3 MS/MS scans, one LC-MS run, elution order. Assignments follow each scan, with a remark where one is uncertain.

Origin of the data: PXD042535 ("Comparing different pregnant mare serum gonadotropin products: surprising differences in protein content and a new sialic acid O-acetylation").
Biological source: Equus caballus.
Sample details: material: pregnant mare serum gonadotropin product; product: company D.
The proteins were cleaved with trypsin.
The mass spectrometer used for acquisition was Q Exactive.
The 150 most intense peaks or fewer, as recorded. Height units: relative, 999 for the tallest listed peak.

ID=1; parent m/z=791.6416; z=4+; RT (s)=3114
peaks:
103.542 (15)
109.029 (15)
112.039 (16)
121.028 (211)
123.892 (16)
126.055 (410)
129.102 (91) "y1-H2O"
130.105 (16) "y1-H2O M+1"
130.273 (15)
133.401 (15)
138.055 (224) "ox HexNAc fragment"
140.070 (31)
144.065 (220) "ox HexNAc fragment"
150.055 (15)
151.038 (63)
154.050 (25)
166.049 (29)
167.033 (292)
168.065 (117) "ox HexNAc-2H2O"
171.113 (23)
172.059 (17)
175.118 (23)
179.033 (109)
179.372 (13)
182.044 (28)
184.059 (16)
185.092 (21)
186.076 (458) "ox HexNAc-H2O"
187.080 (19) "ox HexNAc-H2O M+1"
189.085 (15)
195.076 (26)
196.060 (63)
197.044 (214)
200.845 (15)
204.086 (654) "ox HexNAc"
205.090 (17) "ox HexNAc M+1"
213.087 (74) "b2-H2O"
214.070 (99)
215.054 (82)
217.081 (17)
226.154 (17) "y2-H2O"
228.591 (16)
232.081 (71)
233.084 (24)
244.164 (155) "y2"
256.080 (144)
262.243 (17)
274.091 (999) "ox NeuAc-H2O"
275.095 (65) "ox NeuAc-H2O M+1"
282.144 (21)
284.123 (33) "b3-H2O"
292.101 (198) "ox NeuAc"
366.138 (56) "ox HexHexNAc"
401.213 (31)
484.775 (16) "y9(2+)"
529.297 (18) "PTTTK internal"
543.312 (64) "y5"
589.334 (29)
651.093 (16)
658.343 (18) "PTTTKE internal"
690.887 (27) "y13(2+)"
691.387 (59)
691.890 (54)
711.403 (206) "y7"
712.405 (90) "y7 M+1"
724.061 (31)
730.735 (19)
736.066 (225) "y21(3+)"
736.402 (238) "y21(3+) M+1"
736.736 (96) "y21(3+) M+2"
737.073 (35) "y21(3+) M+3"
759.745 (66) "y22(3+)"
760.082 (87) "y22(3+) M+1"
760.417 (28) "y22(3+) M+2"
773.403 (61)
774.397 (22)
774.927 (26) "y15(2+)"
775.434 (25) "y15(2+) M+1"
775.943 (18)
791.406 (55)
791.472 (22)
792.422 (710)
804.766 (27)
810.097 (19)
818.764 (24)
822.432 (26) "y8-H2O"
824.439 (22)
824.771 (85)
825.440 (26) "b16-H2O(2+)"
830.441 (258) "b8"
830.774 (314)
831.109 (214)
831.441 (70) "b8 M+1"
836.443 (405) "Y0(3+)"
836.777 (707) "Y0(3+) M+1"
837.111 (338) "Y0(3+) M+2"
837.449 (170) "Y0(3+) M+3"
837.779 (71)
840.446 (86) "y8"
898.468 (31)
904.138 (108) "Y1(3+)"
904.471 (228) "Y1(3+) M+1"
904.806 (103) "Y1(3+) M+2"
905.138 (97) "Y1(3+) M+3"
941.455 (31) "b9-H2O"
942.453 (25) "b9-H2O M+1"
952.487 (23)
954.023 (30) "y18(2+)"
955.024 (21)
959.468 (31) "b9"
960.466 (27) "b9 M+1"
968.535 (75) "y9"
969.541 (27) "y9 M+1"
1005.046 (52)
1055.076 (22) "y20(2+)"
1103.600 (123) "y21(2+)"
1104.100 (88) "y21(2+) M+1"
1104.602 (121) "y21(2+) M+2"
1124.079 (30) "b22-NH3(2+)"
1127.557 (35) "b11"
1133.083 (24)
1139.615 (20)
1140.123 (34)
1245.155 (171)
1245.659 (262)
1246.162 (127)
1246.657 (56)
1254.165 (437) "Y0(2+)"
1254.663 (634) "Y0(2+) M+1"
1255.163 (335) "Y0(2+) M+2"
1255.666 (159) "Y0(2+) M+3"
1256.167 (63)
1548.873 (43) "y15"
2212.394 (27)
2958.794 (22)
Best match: ETAPTTTKEPAPTTLKEPAPTTPK + O-linked sugar of composition HexNAc1Hex1NeuAc1 (+656.228 Da) (site open)
Confidence in the match: probable, 90%

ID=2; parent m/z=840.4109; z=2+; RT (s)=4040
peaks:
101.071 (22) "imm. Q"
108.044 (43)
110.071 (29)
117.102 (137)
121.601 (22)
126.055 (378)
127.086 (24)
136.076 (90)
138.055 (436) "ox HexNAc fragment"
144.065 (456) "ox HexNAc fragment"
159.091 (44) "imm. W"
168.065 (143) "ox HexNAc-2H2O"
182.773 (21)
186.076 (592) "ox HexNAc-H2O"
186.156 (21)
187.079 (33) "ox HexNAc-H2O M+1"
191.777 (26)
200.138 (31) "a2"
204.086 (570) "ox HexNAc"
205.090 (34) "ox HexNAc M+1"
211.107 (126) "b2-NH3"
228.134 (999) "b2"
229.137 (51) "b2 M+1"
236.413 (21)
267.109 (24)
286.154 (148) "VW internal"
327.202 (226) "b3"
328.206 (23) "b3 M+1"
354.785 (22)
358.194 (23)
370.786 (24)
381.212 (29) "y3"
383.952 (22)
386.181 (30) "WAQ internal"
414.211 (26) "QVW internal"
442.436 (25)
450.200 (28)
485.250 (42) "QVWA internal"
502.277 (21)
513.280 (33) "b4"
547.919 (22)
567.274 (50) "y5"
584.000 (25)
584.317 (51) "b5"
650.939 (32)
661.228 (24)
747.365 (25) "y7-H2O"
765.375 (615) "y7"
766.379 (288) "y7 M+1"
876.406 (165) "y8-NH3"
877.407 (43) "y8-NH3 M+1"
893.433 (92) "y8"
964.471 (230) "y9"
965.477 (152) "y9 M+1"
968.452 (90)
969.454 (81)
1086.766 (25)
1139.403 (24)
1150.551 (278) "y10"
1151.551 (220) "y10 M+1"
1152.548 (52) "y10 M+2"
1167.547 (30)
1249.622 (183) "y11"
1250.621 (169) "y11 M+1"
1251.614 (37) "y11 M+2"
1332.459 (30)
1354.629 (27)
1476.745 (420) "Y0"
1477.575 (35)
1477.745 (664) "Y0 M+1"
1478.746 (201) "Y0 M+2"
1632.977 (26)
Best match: VQVWAQPTGESFK and O-linked sugar of composition HexNAc1 (+203.079 Da), position not fixed by the fragments
Confidence in the match: probable, 90%

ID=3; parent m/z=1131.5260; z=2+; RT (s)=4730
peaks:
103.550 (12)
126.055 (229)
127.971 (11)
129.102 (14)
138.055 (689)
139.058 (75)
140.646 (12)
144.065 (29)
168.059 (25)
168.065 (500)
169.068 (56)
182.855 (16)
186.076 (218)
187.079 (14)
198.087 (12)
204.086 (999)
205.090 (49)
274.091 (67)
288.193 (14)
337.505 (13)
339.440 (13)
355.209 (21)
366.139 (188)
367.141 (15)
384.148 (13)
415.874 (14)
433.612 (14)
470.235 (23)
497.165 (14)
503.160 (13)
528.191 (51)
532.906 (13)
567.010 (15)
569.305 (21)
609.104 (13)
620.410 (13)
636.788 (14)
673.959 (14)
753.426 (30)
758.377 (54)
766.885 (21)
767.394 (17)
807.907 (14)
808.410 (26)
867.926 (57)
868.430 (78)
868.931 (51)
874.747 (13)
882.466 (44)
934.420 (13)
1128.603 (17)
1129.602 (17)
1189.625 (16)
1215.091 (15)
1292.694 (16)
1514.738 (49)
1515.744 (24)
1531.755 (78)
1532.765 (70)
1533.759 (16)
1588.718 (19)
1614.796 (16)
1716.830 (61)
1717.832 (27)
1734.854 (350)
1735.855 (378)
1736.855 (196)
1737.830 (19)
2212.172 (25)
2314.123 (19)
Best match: not identified